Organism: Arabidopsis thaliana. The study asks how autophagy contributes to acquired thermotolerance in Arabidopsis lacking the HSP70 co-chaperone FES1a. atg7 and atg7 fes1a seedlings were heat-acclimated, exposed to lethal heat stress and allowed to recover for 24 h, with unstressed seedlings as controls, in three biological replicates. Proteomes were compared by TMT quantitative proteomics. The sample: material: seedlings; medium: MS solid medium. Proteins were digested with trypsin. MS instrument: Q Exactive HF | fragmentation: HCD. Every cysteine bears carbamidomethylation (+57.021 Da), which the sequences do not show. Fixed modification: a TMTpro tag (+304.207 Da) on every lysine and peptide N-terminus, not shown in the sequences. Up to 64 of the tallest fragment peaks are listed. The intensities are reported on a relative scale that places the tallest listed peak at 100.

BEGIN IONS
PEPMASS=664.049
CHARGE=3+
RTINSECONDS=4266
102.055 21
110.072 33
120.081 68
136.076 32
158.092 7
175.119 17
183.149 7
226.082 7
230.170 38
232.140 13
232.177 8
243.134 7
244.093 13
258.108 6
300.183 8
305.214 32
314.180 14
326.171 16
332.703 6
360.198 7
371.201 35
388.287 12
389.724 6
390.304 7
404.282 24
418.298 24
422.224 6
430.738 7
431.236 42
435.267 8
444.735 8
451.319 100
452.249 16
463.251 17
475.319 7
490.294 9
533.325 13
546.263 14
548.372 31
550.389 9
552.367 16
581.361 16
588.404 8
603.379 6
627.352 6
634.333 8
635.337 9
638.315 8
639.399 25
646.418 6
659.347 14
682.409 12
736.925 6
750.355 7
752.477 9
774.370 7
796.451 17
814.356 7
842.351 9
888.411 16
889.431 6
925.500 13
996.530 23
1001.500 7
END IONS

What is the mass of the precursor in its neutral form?
It is 1989.125 Da, since (m/z − 1.00728) × 3 gives that value.

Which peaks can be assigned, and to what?
451.319 y1 +K
552.367 y2 +T
639.399 y3 +S
752.477 y4 +L
533.325 y7++ +AIE
418.298 b1 +I
581.361 b2 +Y
682.409 b3 +T
796.451 b4 +N
925.500 b5 +E
996.530 b6 +A
390.304 a1
102.055 Imm-E
136.076 Imm-Y
305.214 intact tag

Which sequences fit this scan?
IYTNEAIELSTK
Estimated probability: 99%
Lower-ranked matches: none in contention

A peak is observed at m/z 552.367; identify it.
The ion observed at m/z 552.367 is y2. It represents the last 2 residues (TK), charge 1+.

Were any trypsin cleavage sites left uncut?
Count: 0.

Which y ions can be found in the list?
y1, y2, y3, y4 and y7.